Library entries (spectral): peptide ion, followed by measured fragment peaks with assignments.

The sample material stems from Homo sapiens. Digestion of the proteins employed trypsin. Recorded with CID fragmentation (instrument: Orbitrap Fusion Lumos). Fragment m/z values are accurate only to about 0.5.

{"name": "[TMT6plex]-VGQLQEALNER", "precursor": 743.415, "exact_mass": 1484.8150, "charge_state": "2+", "Mz": [1331.60,1330.60,1329.61,1328.62,1327.65,1311.63,1256.59,1157.55,1125.57,1110.48,1068.55,996.52,995.49,972.45,955.49,925.49,924.47,884.47,838.47,833.37,811.35,734.60,726.36,725.37,722.43,694.44,679.37,675.38,648.35,627.36,602.32,562.36,561.30,537.33,514.28,491.28,490.22,376.30,361.19,230.16], "relInt": [29,23,19,39,34,18,18,39,20,100,13,31,16,12,16,20,26,27,14,14,18,36,14,11,20,14,18,18,17,11,24,23,16,9,16,14,29,69,12,19], "annotation": ["","","","","","b10","","y10","","","b8","","","y8","b7","","","b6","","","","parent-H2O^2+","","","","","","","","b4","y5","","","","b3","","","","",""]}
ID confidence: high